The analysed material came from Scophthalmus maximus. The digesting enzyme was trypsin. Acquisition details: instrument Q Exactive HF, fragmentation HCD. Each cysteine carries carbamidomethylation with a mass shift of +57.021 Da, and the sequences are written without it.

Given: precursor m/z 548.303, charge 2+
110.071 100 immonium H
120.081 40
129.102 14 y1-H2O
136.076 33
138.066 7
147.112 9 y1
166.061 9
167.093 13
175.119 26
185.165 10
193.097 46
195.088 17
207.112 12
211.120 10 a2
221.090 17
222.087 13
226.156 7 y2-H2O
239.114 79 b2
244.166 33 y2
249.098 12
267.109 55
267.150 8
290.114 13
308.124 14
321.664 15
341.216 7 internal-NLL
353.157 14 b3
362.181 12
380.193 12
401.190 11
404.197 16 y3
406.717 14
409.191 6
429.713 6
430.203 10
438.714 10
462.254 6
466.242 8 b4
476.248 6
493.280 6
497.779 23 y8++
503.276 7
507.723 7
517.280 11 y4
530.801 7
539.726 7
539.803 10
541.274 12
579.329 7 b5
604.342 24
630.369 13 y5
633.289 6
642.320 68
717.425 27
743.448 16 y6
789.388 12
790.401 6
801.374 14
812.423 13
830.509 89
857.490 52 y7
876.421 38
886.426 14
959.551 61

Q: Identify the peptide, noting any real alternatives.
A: THNLLLCPK
Confidence: 99%
Apparently also in the isolation window: HELITQLSR [z=2] - y1 175.119, b2 267.109, b3 380.193, b4 493.280, y5 604.342, y6 717.425, y7 830.509, y8 959.551